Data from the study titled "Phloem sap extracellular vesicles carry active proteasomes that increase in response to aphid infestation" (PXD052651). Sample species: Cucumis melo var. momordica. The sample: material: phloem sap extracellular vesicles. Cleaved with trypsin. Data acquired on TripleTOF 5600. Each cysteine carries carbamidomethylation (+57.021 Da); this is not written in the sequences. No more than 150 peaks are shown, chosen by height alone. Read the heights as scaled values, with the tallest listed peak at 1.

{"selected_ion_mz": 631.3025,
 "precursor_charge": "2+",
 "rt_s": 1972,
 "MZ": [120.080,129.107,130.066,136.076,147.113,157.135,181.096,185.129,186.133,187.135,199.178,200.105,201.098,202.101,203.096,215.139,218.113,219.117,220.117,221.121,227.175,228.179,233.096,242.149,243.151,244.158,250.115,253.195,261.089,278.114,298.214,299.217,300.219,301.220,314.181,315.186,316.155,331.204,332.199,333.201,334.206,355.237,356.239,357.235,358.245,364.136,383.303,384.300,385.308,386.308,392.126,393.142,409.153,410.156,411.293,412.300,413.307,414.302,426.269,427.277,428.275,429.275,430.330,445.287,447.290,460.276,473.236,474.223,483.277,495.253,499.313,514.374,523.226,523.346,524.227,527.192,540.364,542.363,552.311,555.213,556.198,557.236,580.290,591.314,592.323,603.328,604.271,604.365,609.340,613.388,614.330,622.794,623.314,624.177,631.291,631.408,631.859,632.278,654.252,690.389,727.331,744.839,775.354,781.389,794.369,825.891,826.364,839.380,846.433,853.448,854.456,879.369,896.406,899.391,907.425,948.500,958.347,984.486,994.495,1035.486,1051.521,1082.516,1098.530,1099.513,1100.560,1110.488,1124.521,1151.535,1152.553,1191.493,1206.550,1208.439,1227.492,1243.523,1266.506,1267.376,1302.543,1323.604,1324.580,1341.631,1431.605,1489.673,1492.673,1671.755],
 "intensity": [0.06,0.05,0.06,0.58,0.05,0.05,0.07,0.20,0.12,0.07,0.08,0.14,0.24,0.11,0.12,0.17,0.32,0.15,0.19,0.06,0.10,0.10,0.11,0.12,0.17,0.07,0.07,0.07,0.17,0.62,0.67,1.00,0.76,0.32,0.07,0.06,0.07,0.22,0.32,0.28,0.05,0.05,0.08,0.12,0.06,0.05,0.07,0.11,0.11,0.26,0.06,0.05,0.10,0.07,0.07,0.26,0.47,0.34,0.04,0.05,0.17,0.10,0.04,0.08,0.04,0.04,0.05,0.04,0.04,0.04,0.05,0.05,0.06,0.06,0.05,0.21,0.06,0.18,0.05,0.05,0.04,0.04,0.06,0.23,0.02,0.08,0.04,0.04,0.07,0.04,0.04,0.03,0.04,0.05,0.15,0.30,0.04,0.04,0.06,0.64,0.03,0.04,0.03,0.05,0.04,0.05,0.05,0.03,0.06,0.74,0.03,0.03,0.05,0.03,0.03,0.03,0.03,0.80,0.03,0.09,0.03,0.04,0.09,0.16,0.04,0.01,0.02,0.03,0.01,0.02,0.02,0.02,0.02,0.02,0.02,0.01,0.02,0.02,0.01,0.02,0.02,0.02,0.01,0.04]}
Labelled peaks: 147.113 -> y(1), 460.276 -> y(4), 591.314 -> y(5), 690.389 -> y(6), 853.448 -> y(7), 984.486 -> y(8), 1098.530 -> y(9), 278.114 -> b(2), 409.153 -> b(3), 261.089 -> b(2)-NH3, 392.126 -> b(3)-NH3, 654.252 -> b(5)-NH3, 250.115 -> a(2), 136.076 -> imm(Y), 854.456 -> y(7) isotope
Suggested sequence: YNMYVMEIAK [high, 99%]
PTMs: none | Precursor mass error: +1.7 ppm | Bonds covered: 7 of 9 | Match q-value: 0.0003 | From protein: mannosyl-glycoprotein endo-beta-N-acetylglucosaminidase (E5676_scaffold529G00270, A0A5A7SX49) | Position in protein: 611-620 | Protein's organism: Cucumis melo | Neutral mass: 1260.590 Da